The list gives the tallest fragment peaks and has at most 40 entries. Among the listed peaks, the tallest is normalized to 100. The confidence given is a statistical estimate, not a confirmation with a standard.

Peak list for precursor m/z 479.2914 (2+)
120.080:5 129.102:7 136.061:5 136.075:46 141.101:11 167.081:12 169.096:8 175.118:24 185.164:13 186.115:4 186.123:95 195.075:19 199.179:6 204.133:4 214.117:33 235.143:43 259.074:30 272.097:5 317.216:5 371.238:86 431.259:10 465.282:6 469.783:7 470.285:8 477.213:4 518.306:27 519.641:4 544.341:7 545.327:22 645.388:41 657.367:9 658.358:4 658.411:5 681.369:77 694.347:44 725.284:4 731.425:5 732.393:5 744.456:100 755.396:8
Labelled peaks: 204.133: y2 +GK; 317.216: y3 +L; 431.259: y4 +N; 544.341: y5 +L; 645.388: y6 +T; 744.456: y7 +V; 214.117: b2 +NV; 129.102: y1-H2O; 186.123: a2; 470.285: prec-H2O++
Rank 1: NVVTLNLGK - very high
Molecular formula: C42H76N12O13
Error: +2.9 ppm
Intensity explained: 36%
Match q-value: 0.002
Measured neutral mass: 956.568 Da

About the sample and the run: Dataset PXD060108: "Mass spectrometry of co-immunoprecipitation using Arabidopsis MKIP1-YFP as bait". The sample is from Arabidopsis thaliana. Sample conditions: strain: Col-0; extract: anti-YFP co-immunoprecipitate. Proteolytic enzyme: trypsin. Data acquired on Q Exactive. Fragment peaks have been charge-reduced to 1+ wherever their charge could be determined.